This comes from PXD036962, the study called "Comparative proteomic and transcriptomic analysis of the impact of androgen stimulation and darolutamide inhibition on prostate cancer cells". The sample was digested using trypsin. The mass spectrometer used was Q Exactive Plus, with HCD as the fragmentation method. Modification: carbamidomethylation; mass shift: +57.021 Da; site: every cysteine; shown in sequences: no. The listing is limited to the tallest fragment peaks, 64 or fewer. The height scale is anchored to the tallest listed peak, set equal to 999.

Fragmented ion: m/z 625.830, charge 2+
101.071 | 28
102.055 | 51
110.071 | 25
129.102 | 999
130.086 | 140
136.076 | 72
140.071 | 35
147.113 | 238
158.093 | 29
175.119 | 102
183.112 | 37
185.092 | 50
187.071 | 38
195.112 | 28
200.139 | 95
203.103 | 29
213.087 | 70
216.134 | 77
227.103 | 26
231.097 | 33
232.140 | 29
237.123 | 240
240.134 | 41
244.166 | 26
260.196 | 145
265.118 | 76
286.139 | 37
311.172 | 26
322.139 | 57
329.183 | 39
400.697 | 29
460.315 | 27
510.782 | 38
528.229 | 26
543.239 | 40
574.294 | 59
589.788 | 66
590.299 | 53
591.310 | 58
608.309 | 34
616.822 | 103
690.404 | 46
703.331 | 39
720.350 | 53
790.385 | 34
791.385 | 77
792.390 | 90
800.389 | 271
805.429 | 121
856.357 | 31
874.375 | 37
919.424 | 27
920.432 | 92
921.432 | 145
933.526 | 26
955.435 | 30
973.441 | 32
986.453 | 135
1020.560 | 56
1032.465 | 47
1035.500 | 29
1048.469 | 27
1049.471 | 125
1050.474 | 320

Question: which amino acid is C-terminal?
Lysine, symbol K.

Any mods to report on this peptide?
No modification to report.

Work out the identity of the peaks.
147.113 is y1; 260.196 is y2; 460.315 is y4; 690.404 is y6; 805.429 is y7; 933.526 is y8; 1020.560 is y9; 510.782 is y9++; 231.097 is b2; 129.102 is y1-H2O; 130.086 is y1-NH3; 213.087 is b2-H2O; 543.239 is b5-H2O; 874.375 is b8-H2O; 973.441 is b9-H2O; 102.055 is a1; 203.103 is a2; 616.822 is parent-H2O++

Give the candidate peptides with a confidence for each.
ETSKDTETVLK
Est. probability: 99%
Other possibilities: none found